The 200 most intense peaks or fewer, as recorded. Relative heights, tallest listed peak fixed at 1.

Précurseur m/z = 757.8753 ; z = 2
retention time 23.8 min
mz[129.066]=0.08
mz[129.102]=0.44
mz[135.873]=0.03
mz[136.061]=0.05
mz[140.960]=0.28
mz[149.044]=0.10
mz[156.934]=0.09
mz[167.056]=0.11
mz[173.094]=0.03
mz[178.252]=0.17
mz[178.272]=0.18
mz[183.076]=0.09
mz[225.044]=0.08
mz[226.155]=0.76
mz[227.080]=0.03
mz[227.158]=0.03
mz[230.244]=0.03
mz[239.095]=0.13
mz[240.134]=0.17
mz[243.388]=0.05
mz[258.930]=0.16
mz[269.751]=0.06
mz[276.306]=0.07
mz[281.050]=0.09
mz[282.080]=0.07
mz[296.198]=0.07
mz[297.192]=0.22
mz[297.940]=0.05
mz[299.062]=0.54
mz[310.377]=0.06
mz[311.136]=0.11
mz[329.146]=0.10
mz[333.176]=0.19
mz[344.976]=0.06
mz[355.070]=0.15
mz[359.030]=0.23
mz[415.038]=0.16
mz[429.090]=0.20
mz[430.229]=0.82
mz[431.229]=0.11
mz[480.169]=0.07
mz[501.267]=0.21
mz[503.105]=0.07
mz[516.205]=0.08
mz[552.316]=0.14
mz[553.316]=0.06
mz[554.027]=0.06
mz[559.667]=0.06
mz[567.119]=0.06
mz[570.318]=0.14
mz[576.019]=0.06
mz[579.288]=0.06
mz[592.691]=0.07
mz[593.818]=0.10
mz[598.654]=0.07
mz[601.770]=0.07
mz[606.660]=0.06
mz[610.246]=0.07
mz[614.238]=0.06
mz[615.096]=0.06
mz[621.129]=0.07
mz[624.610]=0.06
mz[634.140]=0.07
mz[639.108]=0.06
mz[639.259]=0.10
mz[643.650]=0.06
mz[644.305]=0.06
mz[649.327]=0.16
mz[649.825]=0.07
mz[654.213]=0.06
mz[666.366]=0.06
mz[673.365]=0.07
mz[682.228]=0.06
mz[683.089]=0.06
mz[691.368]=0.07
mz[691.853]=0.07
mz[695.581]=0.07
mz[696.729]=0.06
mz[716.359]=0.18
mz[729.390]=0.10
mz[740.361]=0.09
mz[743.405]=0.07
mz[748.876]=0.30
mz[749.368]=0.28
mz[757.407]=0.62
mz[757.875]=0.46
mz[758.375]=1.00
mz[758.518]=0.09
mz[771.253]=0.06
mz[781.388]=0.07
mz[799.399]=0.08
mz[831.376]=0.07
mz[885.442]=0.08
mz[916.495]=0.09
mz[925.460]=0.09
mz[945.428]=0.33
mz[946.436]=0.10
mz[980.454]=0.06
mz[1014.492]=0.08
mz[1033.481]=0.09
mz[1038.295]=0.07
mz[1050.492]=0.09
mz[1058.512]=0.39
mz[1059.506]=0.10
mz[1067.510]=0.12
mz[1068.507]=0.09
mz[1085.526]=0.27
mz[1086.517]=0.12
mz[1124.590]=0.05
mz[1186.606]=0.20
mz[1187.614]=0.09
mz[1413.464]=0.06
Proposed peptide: EAQKLNDSQAPKAD [almost certain, 99%]
Elemental formula: C62H103N19O25 | Calculated mass: 1513.7372 Da | Mass error: -0.8 ppm | Bond coverage: 9 of 13 | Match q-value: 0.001 | Residues the ladder does not order: E1-Q3, S8-Q9, K12-A13
Ion assignments: [(430.229, "y4"), (757.875, "precursor++"), (1058.512, "y10"), (945.428, "y9"), (748.876, "precursor-H2O++"), (749.368, "precursor-NH3++"), (1085.526, "b10"), (297.192, "int APK"), (501.267, "y5"), (1186.606, "y11"), (333.176, "y3"), (716.359, "y7"), (649.327, "y12-NH3++"), (552.316, "b5-H2O"), (570.318, "b5"), (1067.510, "b10-H2O"), (431.229, "y4 isotope"), (311.136, "b3-H2O"), (946.436, "y9 isotope"), (329.146, "b3"), (1059.506, "y10 isotope"), (183.076, "b2-H2O"), (1068.507, "b10-H2O isotope"), (1187.614, "y11 isotope"), (1014.492, "b9"), (799.399, "b7"), (691.368, "b13++"), (781.388, "b7-H2O"), (649.825, "y12-NH3++ isotope"), (831.376, "y8"), (553.316, "b5-H2O isotope"), (666.366, "b6-H2O"), (173.094, "a2")]

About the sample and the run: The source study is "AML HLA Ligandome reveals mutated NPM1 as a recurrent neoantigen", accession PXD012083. Sample species: Homo sapiens. Sample conditions: clinical group: acute myeloid leukemia; extract: HLA-bound peptides (immunoprecipitation). Enzyme: none (no digestion step). Dissociation method: HCD.